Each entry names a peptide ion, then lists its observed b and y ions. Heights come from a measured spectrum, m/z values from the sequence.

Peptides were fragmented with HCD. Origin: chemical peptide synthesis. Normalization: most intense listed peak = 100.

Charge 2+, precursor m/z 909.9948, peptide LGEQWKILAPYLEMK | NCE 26
147.113	19	y1
278.153	52	y2
300.155	10	b3
407.196	24	y3
428.214	29	b4
520.280	14	y4
614.293	43	b5
650.358	5	b11²⁺
742.388	33	b6
760.421	29	y12²⁺
771.422	14	b13²⁺
780.396	100	y6
824.942	24	y13²⁺
851.433	81	y7
853.453	19	y14²⁺
855.472	67	b7
964.517	71	y8
968.556	48	b8
1039.594	90	b9
1077.601	86	y9
1205.696	57	y10
1299.710	5	b11
1391.776	19	y11
1412.794	10	b12
1541.836	14	b13

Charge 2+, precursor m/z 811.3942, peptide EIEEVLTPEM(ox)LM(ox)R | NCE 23
243.134	7	b2
372.177	6	b3
455.212	4	y7²⁺
501.219	20	b4
582.274	18	y4
600.288	36	b5
690.331	5	y11²⁺
713.372	20	b6
808.369	100	y6
814.419	23	b7
909.417	69	y7
1022.501	57	y8
1121.569	16	y9
1250.612	7	y10
1379.655	5	y11

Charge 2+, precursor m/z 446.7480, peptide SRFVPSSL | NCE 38
132.102	74	y1
219.134	34	y2
244.140	39	b2
294.169	1	b5²⁺
306.166	3	y3
391.209	53	b3
403.219	6	y4
490.277	100	b4
587.330	3	b5
674.362	16	b6
761.394	8	b7

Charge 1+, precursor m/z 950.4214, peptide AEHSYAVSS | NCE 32
338.146	57	b3
425.178	57	b4
588.241	34	b5
613.283	6	y6
659.278	100	b6
750.342	11	y7
758.347	31	b7
845.379	9	b8

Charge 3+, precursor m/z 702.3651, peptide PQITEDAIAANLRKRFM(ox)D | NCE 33
226.119	100	b2
339.203	15	b3
440.250	2	b4
619.327	5	y10²⁺
675.869	4	y11²⁺
684.320	2	b6
711.388	18	y12²⁺
768.901	12	y13²⁺
833.422	12	y14²⁺
883.946	48	y15²⁺
940.488	44	y16²⁺
1004.518	10	y17²⁺

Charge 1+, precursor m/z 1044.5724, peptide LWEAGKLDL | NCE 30
300.171	95	b2
360.213	7	y3
429.213	71	b3
488.308	50	y4
500.250	35	b4
545.329	53	y5
557.272	32	b5
616.366	40	y6
685.367	37	b6
745.409	28	y7
798.451	100	b7
913.478	58	b8
931.488	23	y8

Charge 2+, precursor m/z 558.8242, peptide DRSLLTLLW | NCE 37
205.097	71	y1
272.135	3	b2
318.181	20	y2
343.695	2	b6²⁺
359.167	2	b3
472.251	8	b4
585.336	13	b5
686.383	63	b6
799.467	100	b7
912.551	43	b8

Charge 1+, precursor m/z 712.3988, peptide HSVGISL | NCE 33
219.134	16	y2
225.098	100	b2
324.167	35	b3
332.218	3	y3
381.188	55	b4
389.239	2	y4
488.308	8	y5
494.272	59	b5
575.340	3	y6
581.304	20	b6

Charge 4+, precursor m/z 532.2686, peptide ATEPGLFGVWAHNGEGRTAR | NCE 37
173.092	16	b2
175.119	14	y1
246.156	2	y2
280.667	13	y5²⁺
333.169	9	y9³⁺
347.204	5	y3
356.848	2	y10³⁺
373.699	3	y7²⁺
418.874	8	y11³⁺
430.720	17	y8²⁺
451.897	4	y12³⁺
470.904	8	y13³⁺
499.250	41	y9²⁺
519.927	13	y14³⁺
534.768	53	y10²⁺
560.326	8	y5
576.629	2	y16³⁺
608.980	7	y17³⁺
627.808	100	y11²⁺
677.342	17	y12²⁺
705.853	99	y13²⁺
746.390	3	y7
779.387	70	y14²⁺
835.929	15	y15²⁺
860.433	3	y8
864.440	38	y16²⁺
912.966	3	y17²⁺
997.492	3	y9
1254.609	1	y11

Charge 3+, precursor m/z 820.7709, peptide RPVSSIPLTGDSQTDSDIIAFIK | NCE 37
147.113	16	y1
254.161	2	b2
260.197	13	y2
320.692	2	b6²⁺
353.230	3	b3
369.219	8	b7²⁺
407.265	17	y3
478.302	25	y4
527.294	22	b5
591.386	10	y5
640.378	100	b6
704.471	7	y6
737.430	2	b7
755.375	2	y14²⁺
819.497	2	y7
850.515	30	b8
906.529	10	y8
951.562	10	b9
1008.584	6	b10
1021.556	12	y9
1122.604	17	y10
1123.611	24	b11
1210.643	3	b12
1250.663	2	y11
1337.695	2	y12
1338.701	3	b13

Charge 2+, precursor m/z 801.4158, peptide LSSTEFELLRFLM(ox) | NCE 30
166.053	61	y1
201.123	34	b2
279.137	28	y2
288.155	2	b3
389.203	3	b4
426.206	18	y3
542.797	2	y8²⁺
582.307	77	y4
588.817	12	b10²⁺
662.351	4	b11²⁺
665.314	3	b6
695.391	64	y5
794.357	6	b7
808.475	65	y6
907.441	4	b8
937.518	76	y7
1084.586	100	y8
1176.626	22	b10
1213.629	37	y9
1314.676	21	y10
1323.694	17	b11
1401.708	18	y11
1436.778	19	b12
1488.740	10	y12

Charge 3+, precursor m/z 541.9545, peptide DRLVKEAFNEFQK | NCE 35
147.113	46	y1
272.135	17	b2
275.171	15	y2
371.216	45	b6²⁺
385.219	21	b3
406.735	26	b7²⁺
422.240	33	y3
480.269	11	b8²⁺
484.288	100	b4
537.291	10	b9²⁺
551.282	19	y4
570.788	7	y9²⁺
601.812	19	b10²⁺
612.383	44	b5
665.325	42	y5
739.375	2	b12²⁺
741.425	17	b6
812.394	29	y6
883.431	23	y7
959.531	6	b8
1012.473	8	y8
1073.574	2	b9
1202.616	2	b10

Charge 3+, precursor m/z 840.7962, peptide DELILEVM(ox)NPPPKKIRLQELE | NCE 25
148.060	4	y1
245.077	42	b2
261.145	2	y2
358.161	69	b3
471.245	25	b4
584.329	6	b5
627.382	2	y10²⁺
675.909	6	y11²⁺
713.372	3	b6
724.435	12	y12²⁺
781.457	6	y13²⁺
787.431	2	y6
812.440	4	b7
854.974	16	y14²⁺
904.509	25	y15²⁺
969.030	55	y16²⁺
1025.572	100	y17²⁺
1082.114	27	y18²⁺
1138.656	6	y19²⁺